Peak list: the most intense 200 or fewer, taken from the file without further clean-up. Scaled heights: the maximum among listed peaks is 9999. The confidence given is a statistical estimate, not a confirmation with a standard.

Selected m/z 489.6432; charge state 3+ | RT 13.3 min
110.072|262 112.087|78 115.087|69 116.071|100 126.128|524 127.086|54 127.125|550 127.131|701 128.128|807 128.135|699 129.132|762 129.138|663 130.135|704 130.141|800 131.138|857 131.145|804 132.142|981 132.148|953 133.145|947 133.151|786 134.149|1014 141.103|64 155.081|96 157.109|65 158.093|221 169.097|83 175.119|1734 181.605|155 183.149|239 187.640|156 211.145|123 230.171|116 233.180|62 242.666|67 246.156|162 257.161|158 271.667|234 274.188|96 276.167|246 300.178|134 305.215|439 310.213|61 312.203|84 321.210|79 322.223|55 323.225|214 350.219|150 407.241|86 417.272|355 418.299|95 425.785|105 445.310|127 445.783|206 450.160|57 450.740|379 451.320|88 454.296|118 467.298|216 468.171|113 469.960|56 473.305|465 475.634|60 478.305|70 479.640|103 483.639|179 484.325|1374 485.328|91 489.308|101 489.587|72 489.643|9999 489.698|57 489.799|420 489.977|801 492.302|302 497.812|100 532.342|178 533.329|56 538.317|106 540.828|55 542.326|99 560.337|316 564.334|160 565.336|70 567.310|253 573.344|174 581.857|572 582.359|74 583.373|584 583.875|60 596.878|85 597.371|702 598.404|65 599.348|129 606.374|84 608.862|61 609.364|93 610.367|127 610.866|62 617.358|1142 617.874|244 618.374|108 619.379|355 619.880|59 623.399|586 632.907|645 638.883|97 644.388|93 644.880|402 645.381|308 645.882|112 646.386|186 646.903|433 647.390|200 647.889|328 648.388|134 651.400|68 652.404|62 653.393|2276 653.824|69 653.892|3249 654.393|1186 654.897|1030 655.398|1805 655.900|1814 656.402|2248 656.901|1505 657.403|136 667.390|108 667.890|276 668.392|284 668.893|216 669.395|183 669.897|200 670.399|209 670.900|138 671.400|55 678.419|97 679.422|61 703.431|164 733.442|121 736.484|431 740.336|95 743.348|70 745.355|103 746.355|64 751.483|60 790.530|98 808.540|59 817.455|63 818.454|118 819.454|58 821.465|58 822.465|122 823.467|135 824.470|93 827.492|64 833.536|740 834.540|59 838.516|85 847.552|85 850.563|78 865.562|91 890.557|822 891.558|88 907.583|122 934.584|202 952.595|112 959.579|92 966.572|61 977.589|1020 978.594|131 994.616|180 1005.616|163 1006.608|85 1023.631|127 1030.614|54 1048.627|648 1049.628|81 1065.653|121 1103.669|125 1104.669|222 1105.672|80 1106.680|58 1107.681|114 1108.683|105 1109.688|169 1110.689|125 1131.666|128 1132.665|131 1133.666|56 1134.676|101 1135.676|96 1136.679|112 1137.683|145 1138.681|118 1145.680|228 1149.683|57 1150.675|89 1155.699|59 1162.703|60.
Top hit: [TMTpro]-PASGPIRPIVR (confident, 99%)
Formula: C60[13C]7H116N18[15N]2O16; Intensity explained: 54%; Organism: Mus musculus; Precursor neutral mass: 1465.908 Da; Stretches of unproven order: P5-I6
Fragment assignments: 175.119 -> y1, 274.188 -> y2, 484.325 -> y4, 242.666 -> y4 2+, 850.563 -> y7, 425.785 -> y7 2+, 907.583 -> y8, 454.296 -> y8 2+, 994.616 -> y9, 497.812 -> y9 2+, 1065.653 -> y10, 533.329 -> y10 2+, 473.305 -> b2, 560.337 -> b3, 617.358 -> b4, 827.492 -> b6, 492.302 -> b7 2+, 540.828 -> b8 2+, 597.371 -> b9 2+, 646.903 -> b10 2+, 157.109 -> y1-H2O, 158.093 -> y1-NH3, 257.161 -> y2-NH3, 467.298 -> y4-NH3, 623.399 -> y5-NH3, 312.203 -> y5-NH3 2+, 736.484 -> y6-NH3, 833.536 -> y7-NH3, 417.272 -> y7-NH3 2+, 890.557 -> y8-NH3, 445.783 -> y8-NH3 2+, 977.589 -> y9-NH3, 1048.627 -> y10-NH3, 542.326 -> b3-H2O, 599.348 -> b4-H2O, 966.572 -> b7-NH3, 445.310 -> a2, 532.342 -> a3, 483.639 -> precursor-H2O 3+, 489.643 -> precursor 3+, 310.213 -> int(PIV), 112.087 -> Imm-R-NH3, 305.215 -> intact tag, 126.128 -> reporter, 127.125 -> reporter, 127.131 -> reporter, 128.128 -> reporter, 128.135 -> reporter, 129.132 -> reporter, 129.138 -> reporter, 130.135 -> reporter, 130.141 -> reporter, 131.138 -> reporter, 131.145 -> reporter, 132.142 -> reporter, 132.148 -> reporter, 133.145 -> reporter, 133.151 -> reporter, 134.149 -> reporter, 485.328 -> y4 13C, 489.977 -> precursor 3+ 13C, 834.540 -> y7-NH3 13C, 891.558 -> y8-NH3 13C, 978.594 -> y9-NH3 13C, 1049.628 -> y10-NH3 13C

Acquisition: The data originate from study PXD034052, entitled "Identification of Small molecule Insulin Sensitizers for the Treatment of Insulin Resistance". Sample from Mus musculus. Conditions of this sample: multiplex: pooled TMTpro-16plex channels of mixed experimental conditions. Peptides were produced with trypsin as the protease. Acquisition details: instrument Orbitrap Eclipse, fragmentation HCD.